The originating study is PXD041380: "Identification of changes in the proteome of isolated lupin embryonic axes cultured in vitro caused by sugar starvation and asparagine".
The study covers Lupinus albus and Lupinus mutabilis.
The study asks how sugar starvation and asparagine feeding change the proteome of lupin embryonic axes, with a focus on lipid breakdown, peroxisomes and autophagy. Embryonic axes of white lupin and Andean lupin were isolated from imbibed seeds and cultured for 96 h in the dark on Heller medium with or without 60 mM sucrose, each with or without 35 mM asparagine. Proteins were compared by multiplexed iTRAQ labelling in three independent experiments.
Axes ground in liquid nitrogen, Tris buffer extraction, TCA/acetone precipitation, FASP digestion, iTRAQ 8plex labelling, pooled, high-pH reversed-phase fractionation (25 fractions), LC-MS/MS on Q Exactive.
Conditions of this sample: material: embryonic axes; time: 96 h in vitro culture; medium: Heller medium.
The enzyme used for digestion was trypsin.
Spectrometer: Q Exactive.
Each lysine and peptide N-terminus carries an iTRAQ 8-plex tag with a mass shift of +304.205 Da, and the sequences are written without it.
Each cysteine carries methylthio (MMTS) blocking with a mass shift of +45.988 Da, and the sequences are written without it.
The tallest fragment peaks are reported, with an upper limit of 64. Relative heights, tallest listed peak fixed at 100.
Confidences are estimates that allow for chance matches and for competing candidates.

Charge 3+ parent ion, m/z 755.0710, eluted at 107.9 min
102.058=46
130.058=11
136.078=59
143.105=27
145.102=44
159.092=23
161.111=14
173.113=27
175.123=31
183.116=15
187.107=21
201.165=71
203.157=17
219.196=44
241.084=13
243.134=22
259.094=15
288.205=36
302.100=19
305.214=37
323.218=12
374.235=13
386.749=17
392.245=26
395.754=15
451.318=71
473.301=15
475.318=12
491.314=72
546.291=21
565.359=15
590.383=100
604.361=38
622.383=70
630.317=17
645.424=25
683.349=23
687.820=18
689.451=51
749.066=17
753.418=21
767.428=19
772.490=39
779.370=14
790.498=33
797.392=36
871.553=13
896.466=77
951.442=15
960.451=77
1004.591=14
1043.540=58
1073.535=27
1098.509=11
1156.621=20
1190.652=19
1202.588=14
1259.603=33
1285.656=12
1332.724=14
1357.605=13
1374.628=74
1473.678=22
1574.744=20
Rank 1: GIEYEFLEENLGNK
Conf.: 99%
PTMs: only the fixed ones | Theoretical neutral mass: 2262.1993 Da | Share of listed intensity explained: 26% | Order taken from the database: G1-I2, E9-L11
Annotated peaks:
ion	m/z
immonium Y	136.078
tag ion	305.214
y1	451.318
b2	475.318
y2	565.359
b3	604.361
y3	622.383
prec-H2O+++	749.066
b4	767.428
b5	896.466
b6	1043.540
b7	1156.621
b8	1285.656
Likely interfering peptide: SVVVTVNGEIYNHEELR/3 at m/z 754.74, with y2 288.205, b2 491.314, y4 546.291, b3 590.383, y5 683.349, b4 689.451, b5 790.498, y6 797.392, y7 960.451, y8 1073.535, y10 1259.603